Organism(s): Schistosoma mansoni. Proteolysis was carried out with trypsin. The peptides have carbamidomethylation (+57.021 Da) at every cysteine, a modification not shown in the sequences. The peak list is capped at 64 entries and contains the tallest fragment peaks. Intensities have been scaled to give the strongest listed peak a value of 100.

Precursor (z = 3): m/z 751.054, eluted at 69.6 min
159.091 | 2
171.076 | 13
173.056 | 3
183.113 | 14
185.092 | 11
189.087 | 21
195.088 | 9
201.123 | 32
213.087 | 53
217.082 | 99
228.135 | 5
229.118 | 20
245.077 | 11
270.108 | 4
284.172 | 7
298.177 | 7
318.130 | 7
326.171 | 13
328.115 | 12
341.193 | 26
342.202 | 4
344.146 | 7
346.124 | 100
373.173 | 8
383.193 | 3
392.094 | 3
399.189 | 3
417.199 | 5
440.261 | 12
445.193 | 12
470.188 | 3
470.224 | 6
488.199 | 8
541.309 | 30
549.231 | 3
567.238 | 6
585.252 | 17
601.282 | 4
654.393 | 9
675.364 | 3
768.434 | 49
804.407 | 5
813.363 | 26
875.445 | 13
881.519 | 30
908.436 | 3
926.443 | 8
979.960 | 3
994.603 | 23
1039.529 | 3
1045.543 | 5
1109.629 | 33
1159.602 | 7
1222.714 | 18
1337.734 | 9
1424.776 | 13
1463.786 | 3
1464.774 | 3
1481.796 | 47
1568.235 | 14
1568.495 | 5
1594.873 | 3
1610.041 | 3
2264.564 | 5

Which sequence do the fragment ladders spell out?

Precursor m/z = 751.054, charge = 3+, neutral mass = 2250.140 Da.

y ions, from the C-terminus, starting at water plus a proton (19.018):
y2 284.172: +265.154 = a gap, perhaps H + K
y3 341.193: +57.021 = G
y4 440.261: +99.068 = V
y5 541.309: +101.048 = T
y6 654.393: +113.084 = L/I
y7 768.434: +114.041 = N
y8 881.519: +113.085 = L/I
y9 994.603: +113.084 = L/I
y10 1109.629: +115.026 = D
y11 1222.714: +113.085 = L/I
y12 1337.734: +115.020 = D
y13 1424.776: +87.042 = S
y14 1481.796: +57.020 = G
y15 1594.873: +113.077 = L/I
Taking the last y ion from MH+ leaves 656.27 = an unassigned stretch

With a proton (1.007) as the starting point, the b ladder from the N-terminus reads:
b2 217.082: +216.075 = a gap, perhaps D + T, or E + S
b3 346.124: +129.042 = E
b4 445.193: +99.069 = V

b 445.193 plus y 1594.873 differs from the neutral mass plus two protons by 212.09 = a gap, perhaps D + P

These steps get as far as [gap 216.075]EV[gap 212.09]LGSDLDLLNLTVG[gap 265.154], leaving the gaps open. Read L as L or I.

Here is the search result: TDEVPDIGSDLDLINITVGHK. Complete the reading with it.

216.075 Da is TD, whose residues add up to 216.075.
212.09 Da is PD, whose residues add up to 212.080.
265.154 Da is HK, whose residues add up to 265.154.
The whole peptide comes to 2250.138 Da, against 2250.140 measured.

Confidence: confident, 99%
What each peak is: 183.113: internal-TV-H2O, 185.092: internal-PD-CO, 189.087: a2, 195.088: internal-GH, 201.123: internal-TV, 213.087: internal-PD, 217.082: b2, 228.135: internal-IN, 229.118: internal-EV, 245.077: internal-DE, 284.172: y2, 318.130: a3, 326.171: internal-EVP, 328.115: b3-H2O, 341.193: y3, 342.202: internal-LDL, 344.146: internal-DEV, 346.124: b3, 373.173: internal-DIGS, 383.193: internal-PDIG, 417.199: a4, 440.261: y4, 445.193: b4, 470.224: internal-PDIGS, 541.309: y5, 585.252: internal-PDIGSD, 654.393: y6, 768.434: y7, 881.519: y8, 994.603: y9, 1109.629: y10, 1222.714: y11, 1337.734: y12, 1424.776: y13, 1463.786: y14-H2O, 1464.774: y14-NH3, 1481.796: y14, 1594.873: y15